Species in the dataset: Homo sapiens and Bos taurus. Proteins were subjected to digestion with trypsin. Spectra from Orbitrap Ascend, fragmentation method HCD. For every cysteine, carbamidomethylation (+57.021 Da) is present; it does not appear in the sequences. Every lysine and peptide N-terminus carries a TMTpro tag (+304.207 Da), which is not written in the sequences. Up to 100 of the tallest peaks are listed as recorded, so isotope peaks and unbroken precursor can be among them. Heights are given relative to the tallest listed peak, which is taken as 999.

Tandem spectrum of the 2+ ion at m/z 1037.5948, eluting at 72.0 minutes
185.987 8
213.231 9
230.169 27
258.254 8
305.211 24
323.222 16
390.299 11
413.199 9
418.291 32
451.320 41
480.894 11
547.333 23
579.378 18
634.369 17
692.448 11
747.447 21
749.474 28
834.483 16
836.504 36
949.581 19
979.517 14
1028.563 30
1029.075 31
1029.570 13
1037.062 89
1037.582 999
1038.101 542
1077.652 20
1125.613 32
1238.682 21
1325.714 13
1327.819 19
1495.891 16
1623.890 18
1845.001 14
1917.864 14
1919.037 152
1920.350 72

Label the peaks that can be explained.
y1 +K 451.320, y2 +Q 579.378, y3 +L 692.448, y4 +G 749.474, y5 +S 836.504, y6 +L 949.581, y7 +Q 1077.652, b1 +L 418.291, b2 +E 547.333, b3 +S 634.369, b4 +L 747.447, b5 +S 834.483, b7 +YQ 1125.613, b8 +L 1238.682, b9 +S 1325.714, b12 +GLQ 1623.890, b6-H2O 979.517, a1 390.299, tag ion 305.211

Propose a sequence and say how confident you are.
LESLSYQLSGLQK - 0.99

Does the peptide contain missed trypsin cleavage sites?
None were missed.

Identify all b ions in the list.
b1, b2, b3, b4, b5, b7, b8, b9 and b12.

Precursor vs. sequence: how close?
m/z calculated: 1037.6056. Resulting error: -10.4 ppm.